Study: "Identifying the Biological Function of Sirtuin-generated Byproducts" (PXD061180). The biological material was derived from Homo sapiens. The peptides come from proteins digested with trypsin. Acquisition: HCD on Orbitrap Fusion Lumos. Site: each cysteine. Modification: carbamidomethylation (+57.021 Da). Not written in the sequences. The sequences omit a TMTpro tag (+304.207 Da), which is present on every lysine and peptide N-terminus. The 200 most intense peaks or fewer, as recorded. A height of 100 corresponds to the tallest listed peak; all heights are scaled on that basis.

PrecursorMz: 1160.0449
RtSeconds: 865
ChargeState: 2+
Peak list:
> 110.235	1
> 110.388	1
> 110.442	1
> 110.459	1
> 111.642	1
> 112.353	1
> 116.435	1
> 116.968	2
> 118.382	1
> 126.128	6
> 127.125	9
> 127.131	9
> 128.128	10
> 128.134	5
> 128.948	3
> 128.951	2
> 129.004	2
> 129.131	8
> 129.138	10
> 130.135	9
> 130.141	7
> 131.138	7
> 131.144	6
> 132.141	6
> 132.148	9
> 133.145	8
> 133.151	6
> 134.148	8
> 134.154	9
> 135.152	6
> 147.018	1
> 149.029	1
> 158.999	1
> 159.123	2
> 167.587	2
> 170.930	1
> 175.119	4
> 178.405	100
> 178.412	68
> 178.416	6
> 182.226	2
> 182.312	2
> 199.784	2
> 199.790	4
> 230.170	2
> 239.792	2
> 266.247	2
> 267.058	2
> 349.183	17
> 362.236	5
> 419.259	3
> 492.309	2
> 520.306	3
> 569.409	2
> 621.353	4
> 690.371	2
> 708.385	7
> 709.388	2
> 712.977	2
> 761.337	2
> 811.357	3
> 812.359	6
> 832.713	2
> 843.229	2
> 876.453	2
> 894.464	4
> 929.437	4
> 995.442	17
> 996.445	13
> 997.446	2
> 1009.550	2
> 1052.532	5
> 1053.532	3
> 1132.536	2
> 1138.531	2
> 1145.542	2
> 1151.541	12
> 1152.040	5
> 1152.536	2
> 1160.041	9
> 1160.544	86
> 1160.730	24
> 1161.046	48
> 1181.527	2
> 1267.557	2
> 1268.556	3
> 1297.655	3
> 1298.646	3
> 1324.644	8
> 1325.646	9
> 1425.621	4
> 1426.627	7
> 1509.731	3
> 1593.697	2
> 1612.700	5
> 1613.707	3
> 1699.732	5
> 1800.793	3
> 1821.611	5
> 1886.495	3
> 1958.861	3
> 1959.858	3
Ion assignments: 175.119 y1 | 349.183 y3 | 811.357 y7 | 995.442 y9 | 1267.557 y12 | 1425.621 y14 | 362.236 b1 | 419.259 b2 | 520.306 b3 | 621.353 b4 | 708.385 b5 | 894.464 b6 | 1052.532 b8 | 1324.644 b11 | 1593.697 y15-H2O | 690.371 b5-H2O | 876.453 b6-H2O | 492.309 a3 | 1151.541 p-NH3++ | 1160.041 p++ | 126.128 reporter | 127.125 reporter | 127.131 reporter | 128.128 reporter | 128.134 reporter | 129.131 reporter | 129.138 reporter | 130.135 reporter | 130.141 reporter | 131.138 reporter | 131.144 reporter | 132.141 reporter | 132.148 reporter | 133.145 reporter | 133.151 reporter | 134.148 reporter | 134.154 reporter | 135.152 reporter | 709.388 b5 13C | 996.445 y9 13C | 997.446 y9 13C2 | 1053.532 b8 13C | 1152.040 p-NH3++ 13C | 1152.536 p-NH3++ 13C2 | 1268.556 y12 13C | 1325.646 b11 13C | 1426.627 y14 13C
Matches:
  GGTTSWGTSGQPSPSYDSSR, probability 0.99
Mods: only the fixed ones
Backbone bonds with an ion: 11 of 19
Protein match: Transcription factor 12 (TCF12, Q99081)
Position in protein: 55-74